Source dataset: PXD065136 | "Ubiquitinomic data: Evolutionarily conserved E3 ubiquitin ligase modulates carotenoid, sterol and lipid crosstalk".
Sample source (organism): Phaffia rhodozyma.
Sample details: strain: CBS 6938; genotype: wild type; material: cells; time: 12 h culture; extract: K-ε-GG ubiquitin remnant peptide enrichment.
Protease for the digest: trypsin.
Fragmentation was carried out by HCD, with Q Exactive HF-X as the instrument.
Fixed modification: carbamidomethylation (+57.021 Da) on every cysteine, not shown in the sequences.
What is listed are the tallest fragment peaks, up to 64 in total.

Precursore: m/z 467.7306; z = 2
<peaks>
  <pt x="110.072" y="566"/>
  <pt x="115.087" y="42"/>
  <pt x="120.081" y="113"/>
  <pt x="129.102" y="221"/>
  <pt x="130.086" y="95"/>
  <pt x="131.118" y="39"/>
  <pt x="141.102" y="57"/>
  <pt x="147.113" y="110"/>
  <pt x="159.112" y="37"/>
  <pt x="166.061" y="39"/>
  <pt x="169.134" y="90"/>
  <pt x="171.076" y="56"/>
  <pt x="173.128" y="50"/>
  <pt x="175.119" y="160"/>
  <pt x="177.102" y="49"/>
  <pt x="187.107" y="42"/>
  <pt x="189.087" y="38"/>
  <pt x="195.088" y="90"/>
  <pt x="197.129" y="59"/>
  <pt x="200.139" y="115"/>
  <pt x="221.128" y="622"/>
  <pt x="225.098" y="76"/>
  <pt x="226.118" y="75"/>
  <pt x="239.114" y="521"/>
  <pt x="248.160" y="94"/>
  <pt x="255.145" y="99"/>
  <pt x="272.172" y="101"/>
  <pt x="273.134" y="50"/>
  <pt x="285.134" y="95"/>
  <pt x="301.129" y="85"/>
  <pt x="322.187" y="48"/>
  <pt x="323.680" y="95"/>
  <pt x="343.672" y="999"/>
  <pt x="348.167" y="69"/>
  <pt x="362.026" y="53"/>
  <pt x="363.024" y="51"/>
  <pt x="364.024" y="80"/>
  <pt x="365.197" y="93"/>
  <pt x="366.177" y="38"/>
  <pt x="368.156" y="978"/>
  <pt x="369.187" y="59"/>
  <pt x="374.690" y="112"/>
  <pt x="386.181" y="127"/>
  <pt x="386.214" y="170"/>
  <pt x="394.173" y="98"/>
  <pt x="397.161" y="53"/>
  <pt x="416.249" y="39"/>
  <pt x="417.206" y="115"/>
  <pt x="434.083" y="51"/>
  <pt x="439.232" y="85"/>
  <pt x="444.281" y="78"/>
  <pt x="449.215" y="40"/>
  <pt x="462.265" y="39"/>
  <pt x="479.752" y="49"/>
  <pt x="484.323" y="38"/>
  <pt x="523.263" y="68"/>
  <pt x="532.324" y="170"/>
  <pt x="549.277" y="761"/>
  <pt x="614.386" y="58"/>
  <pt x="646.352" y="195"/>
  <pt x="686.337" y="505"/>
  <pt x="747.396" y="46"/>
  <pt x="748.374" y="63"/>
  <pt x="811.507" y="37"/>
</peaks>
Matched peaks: 343.672 [y5^2]; 549.277 [y4]; 221.128 [a2]; 110.072 [imm. H]; 686.337 [y5]; 386.214 [y3]; 175.119 [y1]; 386.181 [b3]; 417.206 [y6^2]; 120.081 [imm. F]; 272.172 [y2]; 255.145 [y2-17]; 285.134 [int(FH)]; 301.129 [int(HY)]; 369.187 [y3-17]; 273.134 [int(HY-28)]
Proposed sequence: TFHYNPR
Confidence: firm
Molecular formula: C43H59N13O11
Calculated mass: 933.4457 Da
Cleavages seen: 6 of 6
Source protein: Histone acetyltransferases PCAF/SAGA/ADA, subunit TADA3L/NGG1 (A0A0F7SGZ4)
Protein positions: 420-426
Organism: Phaffia rhodozyma